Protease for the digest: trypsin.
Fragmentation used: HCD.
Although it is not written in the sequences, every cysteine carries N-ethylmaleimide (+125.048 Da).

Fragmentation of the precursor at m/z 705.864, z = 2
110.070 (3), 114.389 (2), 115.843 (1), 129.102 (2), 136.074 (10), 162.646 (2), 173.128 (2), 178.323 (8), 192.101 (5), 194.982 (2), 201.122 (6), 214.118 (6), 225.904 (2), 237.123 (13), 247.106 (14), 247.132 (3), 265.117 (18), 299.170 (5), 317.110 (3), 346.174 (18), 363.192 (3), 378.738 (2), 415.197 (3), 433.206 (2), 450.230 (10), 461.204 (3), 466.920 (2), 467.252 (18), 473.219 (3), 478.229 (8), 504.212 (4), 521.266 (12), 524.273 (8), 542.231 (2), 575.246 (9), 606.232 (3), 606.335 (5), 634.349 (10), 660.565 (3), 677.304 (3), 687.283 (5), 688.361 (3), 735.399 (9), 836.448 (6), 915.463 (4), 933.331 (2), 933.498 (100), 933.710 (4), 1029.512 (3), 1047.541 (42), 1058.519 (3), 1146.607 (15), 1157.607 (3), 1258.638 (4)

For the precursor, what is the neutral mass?
Neutral mass = 2 × (m/z − 1.00728) = 1409.713 Da.

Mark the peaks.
{"450.230": "y4", "521.266": "y5", "634.349": "y6", "735.399": "y7", "836.448": "y8", "933.498": "y9", "467.252": "y9²⁺", "1047.541": "y10", "524.273": "y10²⁺", "1146.607": "y11", "265.117": "b2", "478.229": "b4", "433.206": "y4-NH3", "247.106": "b2-H2O", "346.174": "b3-H2O", "461.204": "b4-NH3", "237.123": "a2", "173.128": "int(TV-CO)", "201.122": "int(TV)", "214.118": "int(VN)", "136.074": "immonium Y"}

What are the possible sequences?
YTVNPTTLASTSR (prob. 0.99)

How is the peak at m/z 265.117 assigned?
The m/z 265.117 peak is b2, meaning the first 2 residues (YT), charge 1+.

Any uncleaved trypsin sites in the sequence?
No site was missed.

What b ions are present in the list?
b2 and b4.

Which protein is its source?
Pol II transcription elongation factor (AAT19DRAFT_14716, A0A2T0A8N5, Rhodotorula toruloides), residues 1247 to 1259 (shared; other genes: 2).